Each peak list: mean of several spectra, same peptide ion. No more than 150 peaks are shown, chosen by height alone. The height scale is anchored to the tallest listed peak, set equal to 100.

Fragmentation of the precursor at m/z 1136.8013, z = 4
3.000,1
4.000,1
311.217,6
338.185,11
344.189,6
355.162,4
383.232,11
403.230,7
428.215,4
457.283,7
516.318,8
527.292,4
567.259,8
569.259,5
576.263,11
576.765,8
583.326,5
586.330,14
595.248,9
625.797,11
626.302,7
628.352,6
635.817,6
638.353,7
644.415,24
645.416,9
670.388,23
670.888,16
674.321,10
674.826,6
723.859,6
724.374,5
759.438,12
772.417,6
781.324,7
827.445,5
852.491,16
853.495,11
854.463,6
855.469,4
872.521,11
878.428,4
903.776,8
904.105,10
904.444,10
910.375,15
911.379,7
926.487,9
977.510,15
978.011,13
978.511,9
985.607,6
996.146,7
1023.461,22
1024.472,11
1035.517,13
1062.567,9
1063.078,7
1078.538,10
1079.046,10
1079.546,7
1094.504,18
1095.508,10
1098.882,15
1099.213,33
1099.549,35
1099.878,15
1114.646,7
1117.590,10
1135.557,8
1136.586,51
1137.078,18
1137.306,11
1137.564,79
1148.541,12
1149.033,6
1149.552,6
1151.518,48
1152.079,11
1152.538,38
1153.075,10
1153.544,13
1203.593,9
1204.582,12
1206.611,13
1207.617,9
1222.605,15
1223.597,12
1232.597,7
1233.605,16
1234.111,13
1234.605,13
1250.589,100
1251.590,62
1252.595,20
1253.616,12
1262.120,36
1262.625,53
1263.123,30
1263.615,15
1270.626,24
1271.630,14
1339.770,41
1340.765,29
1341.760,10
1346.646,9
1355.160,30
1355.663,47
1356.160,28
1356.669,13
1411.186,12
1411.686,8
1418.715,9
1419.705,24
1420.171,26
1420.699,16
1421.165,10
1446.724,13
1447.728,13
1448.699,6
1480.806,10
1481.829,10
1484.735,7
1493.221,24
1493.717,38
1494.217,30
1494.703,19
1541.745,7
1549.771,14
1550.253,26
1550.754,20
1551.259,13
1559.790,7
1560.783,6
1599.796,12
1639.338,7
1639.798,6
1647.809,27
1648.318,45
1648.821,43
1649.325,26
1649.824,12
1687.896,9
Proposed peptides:
1) DTPSGHWEIAGVPVLFEWGYFSDHENSFPQELLDKLVER (99%)
PTMs: none | Molecular formula: C210H299N51O63 | Calculated mass: 4543.1761 Da | Protein: Phosphopentomutase (deoB, P0A6K6) | Location: 97-135
Ions assigned: int PQE at 355.162 | y_3 at 403.230 | int PVLF at 457.283 | y_4 at 516.318 | b_11-H2O^2+ at 567.259 | b_11^2+ at 576.263 | b_11^2+ iso1 at 576.765 | int PVLFE at 586.330 | b_6 at 595.248 | b_12^2+ at 625.797 | b_12^2+ iso1 at 626.302 | y_5 at 644.415 | y_5 iso1 at 645.416 | y_11^2+ at 670.388 | y_11^2+ iso1 at 670.888 | b_13^2+ at 674.321 | b_13^2+ iso1 at 674.826 | b_14^2+ at 723.859 | y_6 at 759.438 | int PVLFEW at 772.417 | b_7 at 781.324 | y_7 at 872.521 | y_22^3+ at 903.776 | y_22^3+ iso1 at 904.105 | y_22^3+ iso2 at 904.444 | b_8 at 910.375 | b_8 iso1 at 911.379 | y_16^2+ at 977.510 | y_16^2+ iso1 at 978.011 | y_16^2+ iso2 at 978.511 | y_8 at 985.607 | b_9 at 1023.461 | b_9 iso1 at 1024.472 | y_18^2+ at 1078.538 | y_18^2+ iso1 at 1079.046 | y_18^2+ iso2 at 1079.546 | b_10 at 1094.504 | b_10 iso1 at 1095.508 | y_27^3+ at 1098.882 | y_27^3+ iso1 at 1099.213 | y_27^3+ iso2 at 1099.549 | y_27^3+ iso3 at 1099.878 | y_9 at 1114.646 | b_11 at 1151.518 | y_19^2+ at 1152.079 | b_11 iso1 at 1152.538 | b_11 iso2 at 1153.544 | a_12 at 1222.605 | a_12 iso1 at 1223.597 | b_12-H2O at 1232.597 | y_20^2+ at 1233.605 | y_20^2+ iso1 at 1234.111 | y_20^2+ iso2 at 1234.605 | b_12 at 1250.589 | b_12 iso1 at 1251.590 | b_12 iso2 at 1252.595 | y_21-NH3^2+ at 1253.616 | y_21^2+ at 1262.120 | y_21^2+ iso1 at 1262.625 | y_21^2+ iso2 at 1263.123 | y_21^2+ iso3 at 1263.615 | y_11 at 1339.770 | y_11 iso1 at 1340.765 | y_11 iso2 at 1341.760 | y_22-NH3^2+ at 1346.646 | y_22^2+ at 1355.160 | y_22^2+ iso1 at 1355.663 | y_22^2+ iso2 at 1356.160 | y_22^2+ iso3 at 1356.669 | y_23-NH3^2+ at 1411.186 | y_23-NH3^2+ iso1 at 1411.686 | a_14 at 1418.715 | y_23^2+ at 1419.705 | b_25-H2O^2+ at 1420.171 | b_14 at 1446.724 | b_14 iso1 at 1447.728 | y_24^2+ at 1493.221 | y_24^2+ iso1 at 1493.717 | y_24^2+ iso2 at 1494.217 | y_24^2+ iso3 at 1494.703 | y_25^2+ at 1549.771 | y_25^2+ iso1 at 1550.253 | y_25^2+ iso2 at 1550.754 | y_25^2+ iso3 at 1551.259 | b_15 at 1559.790 | b_15 iso1 at 1560.783 | y_27-NH3^2+ at 1639.338 | y_27^2+ at 1647.809 | y_27^2+ iso1 at 1648.318 | y_27^2+ iso2 at 1648.821 | y_27^2+ iso3 at 1649.325 | y_14 at 1687.896

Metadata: The biological source of the sample is Escherichia coli. Fragmentation: HCD.